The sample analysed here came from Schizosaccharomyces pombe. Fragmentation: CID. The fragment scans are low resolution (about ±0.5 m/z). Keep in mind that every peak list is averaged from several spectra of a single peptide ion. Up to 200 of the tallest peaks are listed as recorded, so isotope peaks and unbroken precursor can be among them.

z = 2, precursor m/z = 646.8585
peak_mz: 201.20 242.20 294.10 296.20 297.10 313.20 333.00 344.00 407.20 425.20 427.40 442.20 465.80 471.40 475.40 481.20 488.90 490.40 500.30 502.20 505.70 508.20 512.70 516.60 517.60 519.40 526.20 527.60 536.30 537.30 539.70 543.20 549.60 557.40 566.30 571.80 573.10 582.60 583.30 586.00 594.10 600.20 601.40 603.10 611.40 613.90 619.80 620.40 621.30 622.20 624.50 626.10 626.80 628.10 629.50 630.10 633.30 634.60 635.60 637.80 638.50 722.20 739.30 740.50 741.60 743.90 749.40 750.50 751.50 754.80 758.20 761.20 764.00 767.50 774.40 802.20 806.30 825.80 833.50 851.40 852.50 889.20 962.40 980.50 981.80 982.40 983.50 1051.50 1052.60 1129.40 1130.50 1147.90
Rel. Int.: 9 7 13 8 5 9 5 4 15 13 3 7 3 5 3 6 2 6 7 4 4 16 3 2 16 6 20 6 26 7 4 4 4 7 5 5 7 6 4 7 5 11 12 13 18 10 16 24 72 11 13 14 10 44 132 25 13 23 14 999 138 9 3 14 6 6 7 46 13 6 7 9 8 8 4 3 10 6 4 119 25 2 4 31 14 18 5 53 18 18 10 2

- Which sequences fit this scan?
  QLAETITEIFK
ID confidence: firm, 99%

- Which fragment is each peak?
  b_5-NH3 526.20, y_4 536.30, y_4 isotope 537.30, y_5-NH3 620.40, parent-H2O²⁺ 637.80, y_6 750.50, y_6 isotope 751.50, y_7 851.40, y_7 isotope 852.50, y_8 980.50, y_9 1051.50, y_9 isotope 1052.60

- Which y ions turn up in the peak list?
  y4, y6, y7, y8 and y9.

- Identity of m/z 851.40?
  The peak at m/z 851.40 is y_7: the last 7 residues (TITEIFK), charge 1+.

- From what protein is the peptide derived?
  Uncharacterized protein PB1A10.16, mitochondrial (SPAPB1A10.16, P0CAN9), residues 111 to 121.